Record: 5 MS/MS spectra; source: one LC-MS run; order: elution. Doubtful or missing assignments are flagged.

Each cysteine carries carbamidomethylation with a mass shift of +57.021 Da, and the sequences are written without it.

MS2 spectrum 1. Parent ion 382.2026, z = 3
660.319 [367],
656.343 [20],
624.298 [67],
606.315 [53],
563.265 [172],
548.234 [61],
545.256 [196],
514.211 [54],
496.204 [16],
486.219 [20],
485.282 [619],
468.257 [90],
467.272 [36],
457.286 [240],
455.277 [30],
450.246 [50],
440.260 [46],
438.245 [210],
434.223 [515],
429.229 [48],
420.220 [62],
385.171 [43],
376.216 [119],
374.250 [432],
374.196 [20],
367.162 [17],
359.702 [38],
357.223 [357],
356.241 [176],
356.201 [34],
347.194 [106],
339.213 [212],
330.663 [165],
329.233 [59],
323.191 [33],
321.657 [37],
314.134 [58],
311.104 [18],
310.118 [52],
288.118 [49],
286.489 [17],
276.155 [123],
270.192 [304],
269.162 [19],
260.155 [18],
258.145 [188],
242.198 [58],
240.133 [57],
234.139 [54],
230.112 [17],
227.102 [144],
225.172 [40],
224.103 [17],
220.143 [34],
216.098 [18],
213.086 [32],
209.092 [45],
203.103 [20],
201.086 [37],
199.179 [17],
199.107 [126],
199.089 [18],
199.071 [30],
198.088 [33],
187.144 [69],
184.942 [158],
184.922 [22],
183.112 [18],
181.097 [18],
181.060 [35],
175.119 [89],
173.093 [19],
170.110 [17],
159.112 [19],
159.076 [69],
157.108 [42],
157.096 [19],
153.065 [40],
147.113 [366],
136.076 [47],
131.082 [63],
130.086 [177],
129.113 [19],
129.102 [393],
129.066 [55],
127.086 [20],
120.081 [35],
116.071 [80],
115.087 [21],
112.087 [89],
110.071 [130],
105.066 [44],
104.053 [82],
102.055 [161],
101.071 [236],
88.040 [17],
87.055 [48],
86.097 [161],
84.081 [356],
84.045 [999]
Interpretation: RLSQPESAEK
Confidence in the match: almost certain
Share of listed intensity explained: 72%
From protein: Apoptotic chromatin condensation inducer in the nucleus (ACIN1, Q9UKV3)
Precursor neutral mass: 1143.586 Da
Annotated peaks: 84.045 is immonium E-H2O | 84.081 is immonium K-NH3 | 86.097 is immonium L/I | 101.071 is immonium Q | 102.055 is immonium E | 112.087 is immonium R-NH3 | 127.086 is b2-NH3^2+ | 129.102 is y1-H2O | 129.113 is a1 | 130.086 is y1-NH3 | 131.082 is internal-SA-CO | 147.113 is y1 | 159.076 is internal-SA | 170.110 is b3-H2O^2+ | 173.093 is internal-AE-CO | 198.088 is internal-SQ-H2O | 199.107 is internal-PE-CO | 201.086 is internal-AE | 209.092 is internal-PE-H2O | 216.098 is internal-SQ | 227.102 is internal-PE | 234.139 is b4-H2O^2+ | 242.198 is a2 | 258.145 is y2-H2O | 270.192 is b2 | 276.155 is y2 | 288.118 is internal-ESA | 314.134 is internal-PES | 321.657 is y6-H2O^2+ | 329.233 is a3 | 330.663 is y6^2+ | 339.213 is b3-H2O | 347.194 is y3 | 357.223 is b3 | 385.171 is internal-PESA | 434.223 is y4 | 457.286 is a4 | 467.272 is b4-H2O | 468.257 is b4-NH3 | 485.282 is b4 | 514.211 is internal-PESAE | 545.256 is y5-H2O | 563.265 is y5 | 660.319 is y6

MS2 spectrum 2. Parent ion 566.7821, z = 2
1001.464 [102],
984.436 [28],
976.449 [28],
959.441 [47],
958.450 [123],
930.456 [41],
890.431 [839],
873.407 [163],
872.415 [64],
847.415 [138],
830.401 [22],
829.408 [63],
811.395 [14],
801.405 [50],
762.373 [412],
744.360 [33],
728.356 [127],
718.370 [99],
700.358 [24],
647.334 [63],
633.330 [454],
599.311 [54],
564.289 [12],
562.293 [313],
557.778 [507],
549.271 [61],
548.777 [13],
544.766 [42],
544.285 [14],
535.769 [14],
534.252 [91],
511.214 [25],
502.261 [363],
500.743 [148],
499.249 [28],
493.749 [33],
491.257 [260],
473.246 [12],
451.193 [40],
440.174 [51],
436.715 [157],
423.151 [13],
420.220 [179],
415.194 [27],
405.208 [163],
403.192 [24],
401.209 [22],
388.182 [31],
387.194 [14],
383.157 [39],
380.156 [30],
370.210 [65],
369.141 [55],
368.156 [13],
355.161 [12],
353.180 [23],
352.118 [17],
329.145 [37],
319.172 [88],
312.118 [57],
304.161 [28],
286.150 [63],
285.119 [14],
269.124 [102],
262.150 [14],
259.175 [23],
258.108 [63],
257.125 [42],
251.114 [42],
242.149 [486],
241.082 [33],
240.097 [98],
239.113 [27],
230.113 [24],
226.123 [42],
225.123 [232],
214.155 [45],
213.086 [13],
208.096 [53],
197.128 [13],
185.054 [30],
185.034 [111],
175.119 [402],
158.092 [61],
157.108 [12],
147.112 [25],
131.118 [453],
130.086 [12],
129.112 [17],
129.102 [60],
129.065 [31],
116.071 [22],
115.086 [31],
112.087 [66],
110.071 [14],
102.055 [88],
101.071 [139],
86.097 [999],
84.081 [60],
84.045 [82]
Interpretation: LQQEAAATGSR picked at isotope +1
Confidence in the match: highly likely
Share of listed intensity explained: 66%
From protein: Adenylosuccinate synthetase isozyme 1 (ADSS1, Q8N142)
Precursor neutral mass: 1131.550 Da (M+1 peak)
Annotated peaks: 84.045 is immonium E-H2O | 86.097 is immonium L/I | 101.071 is immonium Q | 102.055 is immonium E | 112.087 is immonium R-NH3 | 129.112 is immonium R | 157.108 is y1-H2O | 158.092 is y1-NH3 | 175.119 is y1 | 214.155 is a2 | 225.123 is b2-NH3 | 230.113 is internal-ATG | 240.097 is internal-QE-H2O | 242.149 is b2 | 257.125 is internal-QQ | 258.108 is internal-QE | 262.150 is y2 | 319.172 is y3 | 329.145 is internal-QEA | 353.180 is b3-NH3 | 370.210 is b3 | 403.192 is y4-NH3 | 420.220 is y4 | 436.715 is y9-H2O^2+ | 473.246 is y5-H2O | 491.257 is y5 | 499.249 is b4 | 500.743 is y10-H2O^2+ | 544.285 is y6-H2O | 557.778 is precursor-NH3^2+ | 562.293 is y6 | 633.330 is y7 | 744.360 is y8-H2O | 762.373 is y8 | 872.415 is y9-H2O | 873.407 is y9-NH3 | 890.431 is y9 | 1001.464 is y10-NH3

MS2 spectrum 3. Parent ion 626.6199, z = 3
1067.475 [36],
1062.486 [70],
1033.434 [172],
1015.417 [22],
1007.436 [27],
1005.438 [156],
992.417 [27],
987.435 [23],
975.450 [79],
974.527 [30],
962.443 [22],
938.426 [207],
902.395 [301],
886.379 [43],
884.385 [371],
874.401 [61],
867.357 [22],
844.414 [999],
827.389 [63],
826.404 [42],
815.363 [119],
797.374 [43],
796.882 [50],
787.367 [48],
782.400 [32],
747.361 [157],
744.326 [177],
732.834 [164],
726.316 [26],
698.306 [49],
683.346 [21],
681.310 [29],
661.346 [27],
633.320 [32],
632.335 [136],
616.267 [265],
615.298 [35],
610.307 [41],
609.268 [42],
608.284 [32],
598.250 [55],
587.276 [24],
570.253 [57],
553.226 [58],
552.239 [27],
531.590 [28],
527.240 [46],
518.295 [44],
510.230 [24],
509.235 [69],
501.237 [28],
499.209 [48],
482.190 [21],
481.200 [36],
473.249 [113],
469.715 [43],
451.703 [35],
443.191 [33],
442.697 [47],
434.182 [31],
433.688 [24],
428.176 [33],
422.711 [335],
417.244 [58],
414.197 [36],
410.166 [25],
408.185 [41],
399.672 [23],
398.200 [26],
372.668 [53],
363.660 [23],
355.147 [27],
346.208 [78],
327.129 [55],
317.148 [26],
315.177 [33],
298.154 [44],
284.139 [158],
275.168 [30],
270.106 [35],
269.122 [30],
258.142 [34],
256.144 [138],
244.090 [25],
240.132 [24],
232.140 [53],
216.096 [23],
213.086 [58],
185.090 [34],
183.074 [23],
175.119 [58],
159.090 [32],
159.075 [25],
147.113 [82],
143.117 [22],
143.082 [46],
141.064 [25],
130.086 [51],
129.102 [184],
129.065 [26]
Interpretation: ERNTDQASMPDNTAAQK picked at isotope +1
Confidence in the match: highly likely
Share of listed intensity explained: 68%
Precursor neutral mass: 1876.838 Da (M+1 peak)
Annotated peaks: 129.102 is y1-H2O | 130.086 is y1-NH3 | 141.064 is internal-AS-H2O | 143.082 is internal-AA | 147.113 is y1 | 159.075 is internal-AS | 185.090 is internal-PD-CO | 213.086 is internal-PD | 216.096 is internal-NT | 244.090 is internal-DQ | 258.142 is y2-NH3 | 269.122 is b2-NH3 | 275.168 is y2 | 327.129 is internal-PDN | 346.208 is y3 | 363.660 is b6-H2O^2+ | 372.668 is b6^2+ | 399.672 is b7-NH3^2+ | 408.185 is b7^2+ | 414.197 is y8-NH3^2+ | 417.244 is y4 | 422.711 is y8^2+ | 428.176 is internal-PDNT | 442.697 is b8-H2O^2+ | 443.191 is b8-NH3^2+ | 451.703 is b8^2+ | 473.249 is a4 | 501.237 is b4 | 518.295 is y5 | 570.253 is internal-PDNTAA | 616.267 is b5 | 632.335 is y6 | 726.316 is b6-H2O | 744.326 is b6 | 747.361 is y7 | 787.367 is a7 | 815.363 is b7 | 826.404 is y8-H2O | 827.389 is y8-NH3 | 844.414 is y8 | 874.401 is y16^2+ | 884.385 is b8-H2O | 902.395 is b8 | 975.450 is y9 | 1005.438 is a9 | 1015.417 is b9-H2O | 1033.434 is b9 | 1062.486 is y10

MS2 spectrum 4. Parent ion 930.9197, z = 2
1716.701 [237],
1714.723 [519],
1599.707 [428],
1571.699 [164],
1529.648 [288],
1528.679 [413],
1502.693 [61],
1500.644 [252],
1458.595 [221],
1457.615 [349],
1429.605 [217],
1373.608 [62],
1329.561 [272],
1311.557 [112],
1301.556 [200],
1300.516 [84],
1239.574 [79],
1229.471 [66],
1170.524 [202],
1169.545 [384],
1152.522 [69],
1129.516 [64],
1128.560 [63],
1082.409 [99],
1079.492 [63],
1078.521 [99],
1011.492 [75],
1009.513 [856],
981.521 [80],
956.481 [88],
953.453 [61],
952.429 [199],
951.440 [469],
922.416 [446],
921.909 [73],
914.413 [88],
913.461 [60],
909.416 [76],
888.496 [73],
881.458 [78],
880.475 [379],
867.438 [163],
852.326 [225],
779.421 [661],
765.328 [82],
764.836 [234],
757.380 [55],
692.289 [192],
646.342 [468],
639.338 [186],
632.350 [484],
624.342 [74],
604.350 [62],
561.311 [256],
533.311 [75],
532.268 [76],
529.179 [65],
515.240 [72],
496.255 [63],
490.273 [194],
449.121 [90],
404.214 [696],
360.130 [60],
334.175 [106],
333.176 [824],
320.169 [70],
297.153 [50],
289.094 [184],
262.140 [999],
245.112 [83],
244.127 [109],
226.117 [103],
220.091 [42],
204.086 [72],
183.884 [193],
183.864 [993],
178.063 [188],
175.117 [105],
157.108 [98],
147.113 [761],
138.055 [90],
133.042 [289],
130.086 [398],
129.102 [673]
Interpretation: RYK(ac)AAFTECCQAADK
Confidence in the match: more likely than not
Competing matches: (ac)-RYKAAFTECCQAADK [less likely]
Same sequence; the site is what is uncertain.
From protein: Albumin (ALB, P02768)
Precursor neutral mass: 1859.825 Da
Annotated peaks (first sequence): 129.102 is y1-H2O | 130.086 is y1-NH3 | 133.042 is immonium C(cam) | 147.113 is y1 | 244.127 is y2-H2O | 245.112 is y2-NH3 | 262.140 is y2 | 289.094 is internal-CQ | 320.169 is b2 | 333.176 is y3 | 334.175 is internal-YK(ac) | 360.130 is internal-CQA | 404.214 is y4 | 490.273 is b3 | 496.255 is b8-H2O^2+ | 515.240 is y5-NH3 | 532.268 is y5 | 561.311 is b4 | 632.350 is b5 | 764.836 is b12^2+ | 779.421 is b6 | 852.326 is y7 | 880.475 is b7 | 921.909 is precursor-H2O^2+ | 922.416 is precursor-NH3^2+ | 1009.513 is b8 | 1082.409 is y9 | 1152.522 is b9-NH3 | 1169.545 is b9 | 1229.471 is y10 | 1300.516 is y11 | 1311.557 is b10-H2O | 1329.561 is b10 | 1457.615 is b11 | 1528.679 is b12 | 1571.699 is a13 | 1599.707 is b13 | 1714.723 is b14

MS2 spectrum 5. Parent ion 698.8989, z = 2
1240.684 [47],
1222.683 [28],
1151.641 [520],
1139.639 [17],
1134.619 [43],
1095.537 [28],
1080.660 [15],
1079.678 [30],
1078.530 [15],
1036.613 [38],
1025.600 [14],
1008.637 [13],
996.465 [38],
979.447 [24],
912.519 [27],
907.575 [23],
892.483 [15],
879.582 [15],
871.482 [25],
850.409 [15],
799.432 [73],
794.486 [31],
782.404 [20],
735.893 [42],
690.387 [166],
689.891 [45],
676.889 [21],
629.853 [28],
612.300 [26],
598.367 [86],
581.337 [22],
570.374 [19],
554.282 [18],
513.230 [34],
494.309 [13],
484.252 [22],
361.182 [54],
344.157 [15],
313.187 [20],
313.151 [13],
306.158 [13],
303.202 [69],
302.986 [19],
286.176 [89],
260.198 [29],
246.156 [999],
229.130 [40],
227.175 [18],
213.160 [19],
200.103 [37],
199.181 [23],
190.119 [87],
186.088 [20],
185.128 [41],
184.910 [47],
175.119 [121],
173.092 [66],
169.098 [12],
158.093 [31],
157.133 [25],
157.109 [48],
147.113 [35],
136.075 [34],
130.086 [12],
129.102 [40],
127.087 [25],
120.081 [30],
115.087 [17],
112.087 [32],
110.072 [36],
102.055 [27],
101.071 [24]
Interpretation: RTNIIPVIEDAR
Confidence in the match: more likely than not
Competing matches: RTNIIPVLEDAR [less likely]
The I/L forms fit the peaks equally well.
Precursor neutral mass: 1395.783 Da
Annotated peaks (first sequence): 102.055 is immonium E | 112.087 is immonium R-NH3 | 157.109 is y1-H2O | 158.093 is y1-NH3 | 175.119 is y1 | 199.181 is internal-II-CO | 213.160 is internal-VI | 227.175 is internal-II | 229.130 is y2-NH3 | 246.156 is y2 | 344.157 is y3-NH3 | 361.182 is y3 | 554.282 is internal-PVIED | 570.374 is a5 | 581.337 is b5-NH3 | 598.367 is b5 | 689.891 is precursor-H2O^2+ | 690.387 is precursor-NH3^2+ | 782.404 is y7-NH3 | 794.486 is b7 | 799.432 is y7 | 879.582 is a8 | 907.575 is b8 | 912.519 is y8 | 1025.600 is y9 | 1036.613 is b9 | 1134.619 is b10-NH3 | 1139.639 is y10 | 1151.641 is b10 | 1222.683 is b11 | 1240.684 is y11

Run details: The specimen is from Homo sapiens. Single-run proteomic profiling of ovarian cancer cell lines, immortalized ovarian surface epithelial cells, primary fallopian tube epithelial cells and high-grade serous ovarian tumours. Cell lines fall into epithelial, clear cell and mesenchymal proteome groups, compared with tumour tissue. Recorded for this sample: material: high-grade serous ovarian tumour tissue; clinical group: high-grade serous ovarian cancer. The peptides result from digestion with trypsin. The spectra were recorded with HCD fragmentation.